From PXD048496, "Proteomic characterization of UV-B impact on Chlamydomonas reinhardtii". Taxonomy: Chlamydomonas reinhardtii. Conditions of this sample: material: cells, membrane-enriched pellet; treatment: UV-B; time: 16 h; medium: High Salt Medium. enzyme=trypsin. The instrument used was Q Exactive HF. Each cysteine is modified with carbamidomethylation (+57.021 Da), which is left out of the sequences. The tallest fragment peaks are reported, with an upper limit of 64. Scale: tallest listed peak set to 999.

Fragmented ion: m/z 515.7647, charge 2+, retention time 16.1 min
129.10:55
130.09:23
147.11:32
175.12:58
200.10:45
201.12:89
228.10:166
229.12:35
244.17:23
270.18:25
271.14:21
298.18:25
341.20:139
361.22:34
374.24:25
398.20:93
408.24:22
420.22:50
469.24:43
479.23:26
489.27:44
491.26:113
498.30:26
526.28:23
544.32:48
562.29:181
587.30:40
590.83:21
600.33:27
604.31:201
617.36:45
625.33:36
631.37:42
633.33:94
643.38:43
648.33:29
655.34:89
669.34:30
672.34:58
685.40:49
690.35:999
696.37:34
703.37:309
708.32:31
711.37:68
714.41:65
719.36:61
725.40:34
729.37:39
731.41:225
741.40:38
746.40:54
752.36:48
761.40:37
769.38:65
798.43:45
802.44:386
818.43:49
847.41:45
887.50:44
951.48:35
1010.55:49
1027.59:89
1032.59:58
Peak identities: [(175.12, "y1"), (200.10, "a3"), (228.10, "b3"), (398.20, "b5"), (420.22, "y4"), (469.24, "b6"), (491.26, "y5"), (562.29, "y6"), (633.33, "y7"), (672.34, "y8-H2O"), (690.35, "y8"), (769.38, "b10")]
Interpretation: [Formyl]-GAALGAAAGTSR
Confidence in the match: 85%
Other contenders: none of these (confidence 15%)
Monoisotopic mass: 1029.5203 Da
Precursor error: -5.3 ppm
Share of listed intensity explained: 38%
Bonds covered: 8 of 11
Protein match: 5-methyltetrahydropteroyltriglutamate--homocysteine S-methyltransferase (CHLRE_03g180750v5, A8JH37)
Protein's organism: Chlamydomonas reinhardtii
Observed mass: 1029.515 Da
Residues the ladder does not order: G1-A3, G9-T10